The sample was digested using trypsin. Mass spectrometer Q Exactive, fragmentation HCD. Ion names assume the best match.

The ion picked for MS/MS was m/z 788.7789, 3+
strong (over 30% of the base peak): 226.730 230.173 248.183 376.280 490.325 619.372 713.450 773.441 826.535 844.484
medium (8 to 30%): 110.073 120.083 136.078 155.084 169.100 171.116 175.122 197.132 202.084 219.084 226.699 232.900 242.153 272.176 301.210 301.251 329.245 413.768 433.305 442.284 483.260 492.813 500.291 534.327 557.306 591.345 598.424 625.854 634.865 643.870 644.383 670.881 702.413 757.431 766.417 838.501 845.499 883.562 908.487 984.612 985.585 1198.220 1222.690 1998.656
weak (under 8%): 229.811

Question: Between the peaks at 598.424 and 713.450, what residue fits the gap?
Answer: The interval measures 115.026 and matches aspartate (D), residue mass 115.027.

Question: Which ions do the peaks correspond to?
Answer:
| m/z | ion |
|---|---|
| 376.280 | y1 +K(tmt) |
| 433.305 | y2 +G |
| 490.325 | y3 +G |
| 619.372 | y4 +E |
| 766.417 | y5 +M(ox) |
| 908.487 | y7 +AA |
| 329.245 | b1 +(tmt)-V |
| 598.424 | b4 +VGI |
| 713.450 | b5 +D |
| 826.535 | b6 +L |
| 883.562 | b7 +G |
| 984.612 | b8 +T |
| 702.413 | y5-64 |
| 773.441 | y6-64 |
| 844.484 | y7-64 |
| 301.251 | a1 |
| 242.153 | internal AVA |
| 230.173 | whole tag |
| 845.499 | y7-64 iso1 |

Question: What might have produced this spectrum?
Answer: (tmt)-VVGIDLGTTNSAVAAM(ox)EGGK(tmt) (confidence 0.99)

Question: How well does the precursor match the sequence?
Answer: Against the calculated m/z of 788.7663, the error is +15.9 ppm.

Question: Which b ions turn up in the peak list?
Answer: b1, b4, b5, b6, b7 and b8.

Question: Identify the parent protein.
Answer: Heat shock 70 kDa protein 7, chloroplastic (HSP70-7, Q9LTX9), residues 80 to 99; it is shared, with other genes numbering 4.

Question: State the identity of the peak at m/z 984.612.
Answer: What appears at m/z 984.612 is b8, namely the first 8 residues (VVGIDLGT), charge 1+.